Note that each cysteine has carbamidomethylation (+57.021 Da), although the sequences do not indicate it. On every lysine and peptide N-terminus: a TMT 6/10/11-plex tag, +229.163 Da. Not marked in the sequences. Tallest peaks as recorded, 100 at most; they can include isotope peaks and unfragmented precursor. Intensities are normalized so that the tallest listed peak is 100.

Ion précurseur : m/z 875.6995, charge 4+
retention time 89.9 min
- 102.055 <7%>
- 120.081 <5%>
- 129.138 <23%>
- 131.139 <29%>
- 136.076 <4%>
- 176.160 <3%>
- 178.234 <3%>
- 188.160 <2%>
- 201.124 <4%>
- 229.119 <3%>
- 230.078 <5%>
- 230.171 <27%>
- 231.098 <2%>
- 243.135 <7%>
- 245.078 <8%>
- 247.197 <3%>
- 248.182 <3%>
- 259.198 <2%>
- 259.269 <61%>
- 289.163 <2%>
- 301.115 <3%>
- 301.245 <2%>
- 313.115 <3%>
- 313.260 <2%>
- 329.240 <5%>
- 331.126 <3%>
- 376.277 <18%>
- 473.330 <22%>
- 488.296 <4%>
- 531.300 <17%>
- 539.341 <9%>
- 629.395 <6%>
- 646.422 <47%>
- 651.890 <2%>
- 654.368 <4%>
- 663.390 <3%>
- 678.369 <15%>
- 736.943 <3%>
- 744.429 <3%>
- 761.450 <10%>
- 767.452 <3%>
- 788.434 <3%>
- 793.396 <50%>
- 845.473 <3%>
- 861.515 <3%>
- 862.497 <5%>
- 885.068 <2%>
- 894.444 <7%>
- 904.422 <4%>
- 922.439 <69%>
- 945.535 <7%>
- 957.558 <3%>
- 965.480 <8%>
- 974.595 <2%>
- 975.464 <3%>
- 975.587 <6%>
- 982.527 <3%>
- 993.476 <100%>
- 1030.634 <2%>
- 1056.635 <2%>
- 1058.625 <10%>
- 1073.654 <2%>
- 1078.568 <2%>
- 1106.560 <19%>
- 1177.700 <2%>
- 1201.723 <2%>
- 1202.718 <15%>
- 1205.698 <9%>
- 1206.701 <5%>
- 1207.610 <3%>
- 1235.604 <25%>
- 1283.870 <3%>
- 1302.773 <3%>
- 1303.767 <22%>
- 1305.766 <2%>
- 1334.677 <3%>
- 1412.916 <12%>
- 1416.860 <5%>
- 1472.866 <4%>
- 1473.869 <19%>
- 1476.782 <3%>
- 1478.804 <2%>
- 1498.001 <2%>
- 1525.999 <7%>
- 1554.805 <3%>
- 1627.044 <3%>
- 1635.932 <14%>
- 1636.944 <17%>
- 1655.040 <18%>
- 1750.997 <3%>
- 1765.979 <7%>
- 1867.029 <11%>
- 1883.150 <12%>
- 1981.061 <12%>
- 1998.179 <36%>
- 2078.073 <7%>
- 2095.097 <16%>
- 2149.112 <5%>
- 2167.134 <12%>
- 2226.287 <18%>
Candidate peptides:
1. VSDFDEALEVANNTEYGLTGAVITN(+0.98)NRK, probability 99%
Modifications: deamidation on N25 | Chemical formula: C146[13C]8H245N37[15N]2O53 | Calculated mass: 3498.7884 Da | Precursor error: -5.6 ppm | Bond coverage: 21 of 27 | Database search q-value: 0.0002 | Protein match: 1-pyrroline-5-carboxylate dehydrogenase 2 (putC, P94391) | Neutral mass: 3498.769 Da | Order not fixed by the main ion series: S2-D3, E15-Y16, G17-L18, G20-V22, N26-R27
Labelled peaks: 102.055 -> Imm-E; 120.081 -> Imm-F; 129.138 -> reporter ion; 131.139 -> reporter ion; 136.076 -> Imm-Y; 201.124 -> internal EV-CO; 229.119 -> internal EV; 230.078 -> internal N(+0.98)N; 230.171 -> tag ion; 231.098 -> internal TE; 243.135 -> internal LE; 245.078 -> internal DE; 301.245 -> a1; 313.115 -> internal TN(+0.98)N-H2O; 329.240 -> b1; 331.126 -> internal TN(+0.98)N; 376.277 -> y1; 488.296 -> y6²⁺; 531.300 -> b3; 629.395 -> y3-NH3; 646.422 -> y3; 678.369 -> b4; 744.429 -> y4-NH3; 761.450 -> y4; 793.396 -> b5; 845.473 -> y5-NH3; 862.497 -> y5; 894.444 -> a6; 904.422 -> b6-H2O; 922.439 -> b6; 965.480 -> a7; 975.464 -> b7-H2O; 975.587 -> y6; 982.527 -> y16-NH3²⁺; 993.476 -> b7; 1056.635 -> y7-H2O; 1078.568 -> a8; 1106.560 -> b8; 1202.718 -> y9; 1207.610 -> a9; 1235.604 -> b9; 1303.767 -> y10; 1334.677 -> b10; 1473.869 -> y12; 1765.979 -> y14; 1867.029 -> y15; 1981.061 -> y16; 2078.073 -> y17-NH3; 2095.097 -> y17; 2149.112 -> y18-NH3

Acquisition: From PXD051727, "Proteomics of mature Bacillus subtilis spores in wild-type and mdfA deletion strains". organism=Bacillus subtilis PY79. The proteins had been digested by trypsin. Analysis was carried out on Orbitrap Fusion.